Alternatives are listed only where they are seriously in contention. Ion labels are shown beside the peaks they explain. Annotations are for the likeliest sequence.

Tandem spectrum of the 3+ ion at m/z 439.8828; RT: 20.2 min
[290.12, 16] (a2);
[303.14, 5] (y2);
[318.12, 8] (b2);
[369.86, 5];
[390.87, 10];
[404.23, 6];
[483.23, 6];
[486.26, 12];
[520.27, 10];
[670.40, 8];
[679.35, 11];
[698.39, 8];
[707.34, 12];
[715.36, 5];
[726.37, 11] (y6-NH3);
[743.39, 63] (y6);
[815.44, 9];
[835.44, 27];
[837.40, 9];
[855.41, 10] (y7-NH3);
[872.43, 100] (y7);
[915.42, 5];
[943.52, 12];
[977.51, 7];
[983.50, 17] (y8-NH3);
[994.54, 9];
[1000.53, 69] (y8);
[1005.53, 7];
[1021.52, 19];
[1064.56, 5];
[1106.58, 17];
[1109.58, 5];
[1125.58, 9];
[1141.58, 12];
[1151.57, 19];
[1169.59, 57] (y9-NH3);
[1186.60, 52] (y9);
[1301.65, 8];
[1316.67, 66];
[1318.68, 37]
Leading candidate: MWKEGNRIHF (99%)
Theoretical neutral mass: 1316.6448 Da
Matched intensity: 52%
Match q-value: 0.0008
Residues whose order the peaks leave open: G5-I8, H9-F10

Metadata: Organism of origin: Homo sapiens. A protease was not used on the sample before the peptides were measured. Mass spectrometer used: Bruker Daltonics timsTOF series.